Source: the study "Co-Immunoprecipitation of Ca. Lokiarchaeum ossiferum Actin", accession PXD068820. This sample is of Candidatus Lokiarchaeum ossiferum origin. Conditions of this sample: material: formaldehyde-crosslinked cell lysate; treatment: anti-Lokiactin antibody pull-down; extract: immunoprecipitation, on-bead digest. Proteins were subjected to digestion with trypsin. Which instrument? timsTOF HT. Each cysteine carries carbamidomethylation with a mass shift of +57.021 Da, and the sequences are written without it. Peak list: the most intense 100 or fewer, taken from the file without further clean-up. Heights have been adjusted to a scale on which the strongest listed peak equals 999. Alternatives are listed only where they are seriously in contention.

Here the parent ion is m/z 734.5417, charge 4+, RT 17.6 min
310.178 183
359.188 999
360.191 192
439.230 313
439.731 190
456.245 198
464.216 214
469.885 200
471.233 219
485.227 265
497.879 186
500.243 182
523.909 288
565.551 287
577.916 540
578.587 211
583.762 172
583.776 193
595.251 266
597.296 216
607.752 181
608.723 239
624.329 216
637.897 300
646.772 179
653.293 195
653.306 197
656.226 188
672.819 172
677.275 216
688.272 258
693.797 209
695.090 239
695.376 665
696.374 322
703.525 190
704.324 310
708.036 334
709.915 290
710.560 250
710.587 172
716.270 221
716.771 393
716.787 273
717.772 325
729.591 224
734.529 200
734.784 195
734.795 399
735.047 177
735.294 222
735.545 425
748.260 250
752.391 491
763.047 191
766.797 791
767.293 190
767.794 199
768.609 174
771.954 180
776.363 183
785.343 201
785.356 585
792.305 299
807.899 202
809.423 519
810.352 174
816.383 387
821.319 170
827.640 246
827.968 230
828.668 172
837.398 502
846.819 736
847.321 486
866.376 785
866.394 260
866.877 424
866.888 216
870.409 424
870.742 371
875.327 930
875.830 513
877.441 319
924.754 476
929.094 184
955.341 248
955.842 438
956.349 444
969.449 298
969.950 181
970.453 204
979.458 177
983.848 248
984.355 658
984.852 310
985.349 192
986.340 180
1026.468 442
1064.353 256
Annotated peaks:
ion	m/z
y3 +PDK	359.19
y12^2+	607.75
y14^2+ +GC	716.27
y15^2+ +T	766.80
y16^2+ +C	846.82
y17^2+ +G	875.33
y18^2+ +C	955.34
y19^2+ +G	983.85
y19^3+	656.23
b4	456.25
b6 +PA	624.33
b7 +A	695.38
b8 +G	752.39
b9 +G	809.42
b10 +C	969.45
b10^2+	485.23
b11 +G	1026.47
b24^3+	792.31
b25^3+ +S	821.32
b3-NH3	310.18
y3 iso1	360.19
b7 iso1	696.37
y15^2+ iso1	767.29
y15^2+ iso2	767.79
y16^2+ iso1	847.32
y17^2+ iso1	875.83
y18^2+ iso1	955.84
y18^2+ iso2	956.35
b10 iso1	970.45
Candidate: KTPEPAAGGCGCGCTGCGTEGGHDSDPDK (confident)
Error: +3.5 ppm
Backbone bonds with an ion: 15 of 28
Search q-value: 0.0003
Species: Candidatus Lokiarchaeum
Observed mass: 2934.138 Da
Order not shown by the fragments: K1-E4, P5-A6, G16-C17, G18-D24, P27-K29